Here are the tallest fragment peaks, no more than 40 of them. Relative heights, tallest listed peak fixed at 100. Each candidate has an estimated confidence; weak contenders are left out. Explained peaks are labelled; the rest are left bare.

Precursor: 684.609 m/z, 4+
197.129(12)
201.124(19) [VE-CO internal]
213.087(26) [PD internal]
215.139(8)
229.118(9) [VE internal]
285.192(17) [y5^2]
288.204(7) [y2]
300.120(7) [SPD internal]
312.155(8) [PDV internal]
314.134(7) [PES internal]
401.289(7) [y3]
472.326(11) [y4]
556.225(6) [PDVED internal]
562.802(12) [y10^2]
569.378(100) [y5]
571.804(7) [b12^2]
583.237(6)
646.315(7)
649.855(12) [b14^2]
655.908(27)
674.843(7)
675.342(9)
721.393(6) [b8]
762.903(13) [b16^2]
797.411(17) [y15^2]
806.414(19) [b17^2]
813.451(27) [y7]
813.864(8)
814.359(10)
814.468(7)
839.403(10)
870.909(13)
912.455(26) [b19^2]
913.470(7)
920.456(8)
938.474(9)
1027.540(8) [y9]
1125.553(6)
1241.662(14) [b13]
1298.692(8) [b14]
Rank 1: LGGSVVAHVHGQVGPESPDVEDPALLR
Confidence: confident
Molecular formula: C119H191N35O39
Theoretical neutral mass: 2734.4038 Da
Explained intensity: 72%
Bond coverage: 13 of 26
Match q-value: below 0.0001
Source protein: Phosphoribosylformylglycinamidine synthase (purL, Q1D9V4)
Residues: 842-868
Organism: Myxococcus xanthus
Residues whose order the peaks leave open: L1-H8, V9-Q12, P15-E16, E21-D22, L26-R27

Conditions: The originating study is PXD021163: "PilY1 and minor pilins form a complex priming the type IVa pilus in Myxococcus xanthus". The sample material stems from Myxococcus xanthus DK 1622. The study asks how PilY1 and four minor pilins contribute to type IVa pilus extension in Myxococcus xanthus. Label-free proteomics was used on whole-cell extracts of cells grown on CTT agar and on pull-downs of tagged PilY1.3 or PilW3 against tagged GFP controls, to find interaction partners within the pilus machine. Digest: trypsin. MS instrument: Q Exactive.